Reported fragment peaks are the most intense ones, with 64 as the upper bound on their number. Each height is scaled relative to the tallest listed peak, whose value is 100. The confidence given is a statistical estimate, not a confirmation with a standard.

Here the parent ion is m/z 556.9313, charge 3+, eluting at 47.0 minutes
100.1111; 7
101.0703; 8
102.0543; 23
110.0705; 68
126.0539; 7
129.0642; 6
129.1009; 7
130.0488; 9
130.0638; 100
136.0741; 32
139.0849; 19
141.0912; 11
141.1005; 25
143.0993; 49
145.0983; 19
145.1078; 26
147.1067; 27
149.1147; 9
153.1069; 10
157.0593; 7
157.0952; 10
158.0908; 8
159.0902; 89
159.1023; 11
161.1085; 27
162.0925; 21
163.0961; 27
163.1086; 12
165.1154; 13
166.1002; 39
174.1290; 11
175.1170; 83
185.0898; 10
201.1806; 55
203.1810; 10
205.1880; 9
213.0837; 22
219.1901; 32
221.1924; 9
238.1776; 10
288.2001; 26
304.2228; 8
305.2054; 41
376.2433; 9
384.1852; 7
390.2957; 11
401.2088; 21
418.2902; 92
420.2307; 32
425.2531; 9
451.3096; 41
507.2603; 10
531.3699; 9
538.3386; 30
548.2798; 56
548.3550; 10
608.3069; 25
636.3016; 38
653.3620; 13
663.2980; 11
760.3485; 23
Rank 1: [+304.2054]-DSEWSPDFPER (high, 99%)
Mods: an iTRAQ 8-plex tag on the N-terminus
Elemental formula: C67[13C]7H105N18[15N]O25
Mass error: -0.8 ppm
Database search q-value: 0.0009
Observed mass: 1667.772 Da
Residues whose order the peaks leave open: W4-S5, P9-E10
Fragment matches: immonium E at 102.0543; y1-NH3 at 158.0908; immonium W at 159.0902; y1 at 175.1170; tag ion at 305.2054; y3-NH3 at 384.1852; y3 at 401.2088; b1 at 420.2307; b2 at 507.2603; y4 at 548.2798; a3 at 608.3069; b3 at 636.3016; y5 at 663.2980; y6 at 760.3485

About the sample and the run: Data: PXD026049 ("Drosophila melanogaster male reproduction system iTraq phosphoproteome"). The sample was prepared from Drosophila melanogaster. The study asks how Wolbachia (wMel) infection changes the phosphoproteome of the male reproductive system of Drosophila melanogaster, in relation to spermatogenesis. Male reproductive systems from Wolbachia-infected flies and uninfected (Wolbachia-free) flies were compared in three biological replicates each using iTRAQ labelling and phosphopeptide enrichment. Experimental condition: material: male reproductive system (testis, accessory gland, ejaculatory duct, ejaculatory bulb); extract: TiO2 phosphopeptide enrichment; mixed conditions: Wolbachia wMel-infected and uninfected males, 3 replicates each. Digestion enzyme: trypsin. Recorded with HCD fragmentation (instrument: Q Exactive HF).